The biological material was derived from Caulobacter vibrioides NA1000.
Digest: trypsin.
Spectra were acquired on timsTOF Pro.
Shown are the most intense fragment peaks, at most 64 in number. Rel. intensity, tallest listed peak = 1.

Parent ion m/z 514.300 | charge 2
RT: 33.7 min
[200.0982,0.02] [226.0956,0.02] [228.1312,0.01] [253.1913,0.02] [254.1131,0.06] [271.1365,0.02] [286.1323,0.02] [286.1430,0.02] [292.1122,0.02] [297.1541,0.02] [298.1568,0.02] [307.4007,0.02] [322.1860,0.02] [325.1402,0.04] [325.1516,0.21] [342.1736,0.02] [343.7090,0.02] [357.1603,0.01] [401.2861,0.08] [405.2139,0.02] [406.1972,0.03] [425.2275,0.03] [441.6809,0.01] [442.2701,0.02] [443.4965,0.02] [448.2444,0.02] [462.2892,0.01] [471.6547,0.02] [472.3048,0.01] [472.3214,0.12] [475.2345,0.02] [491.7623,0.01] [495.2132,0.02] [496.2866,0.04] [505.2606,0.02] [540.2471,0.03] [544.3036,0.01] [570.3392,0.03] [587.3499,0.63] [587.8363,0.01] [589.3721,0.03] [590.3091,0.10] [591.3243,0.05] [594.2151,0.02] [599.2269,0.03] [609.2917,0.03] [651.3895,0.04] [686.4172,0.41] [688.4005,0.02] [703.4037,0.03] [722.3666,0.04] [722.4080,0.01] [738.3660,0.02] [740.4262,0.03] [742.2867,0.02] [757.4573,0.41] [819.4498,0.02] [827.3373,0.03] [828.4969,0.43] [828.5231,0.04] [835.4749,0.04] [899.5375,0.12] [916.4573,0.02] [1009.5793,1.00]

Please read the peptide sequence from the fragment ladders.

The precursor at m/z 514.300 with charge 2+ has a neutral mass of 1026.585 Da.

From the C-terminus, the y series, with water plus one proton (19.018) as its origin:
y ion 401.2861: +382.2683 = a gap, left open
y ion 472.3214: +71.0353 = A
y ion 587.3499: +115.0285 = D
y ion 686.4172: +99.0673 = V
y ion 757.4573: +71.0401 = A
y ion 828.4969: +71.0396 = A
y ion 899.5375: +71.0406 = A
MH+ exceeds the last y ion by 128.06, corresponding to Q

In the b series, reading runs from the N-terminus and begins at a proton (1.007):
b ion 271.1365: +270.1292 = a gap that could be N + R
b ion 342.1736: +71.0371 = A

Partial sequence: QAAAVDA<382.2683>.

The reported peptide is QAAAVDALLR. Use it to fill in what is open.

LLR accounts for the 382.2683 gap (calc. 382.269).
The peptide's calculated mass is 1026.582 Da.

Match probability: 99%
Identified fragments: 587.3499 -> y5+, 828.4969 -> y8+, 686.4172 -> y6+, 757.4573 -> y7+, 325.1516 -> b4-NH3+, 899.5375 -> y9+, 472.3214 -> y4+, 401.2861 -> y3+, 254.1131 -> b3-NH3+, 835.4749 -> b9-H2O+, 609.2917 -> b7-H2O+, 740.4262 -> y7-NH3+, 342.1736 -> b4+, 343.7090 -> y6++, 271.1365 -> b3+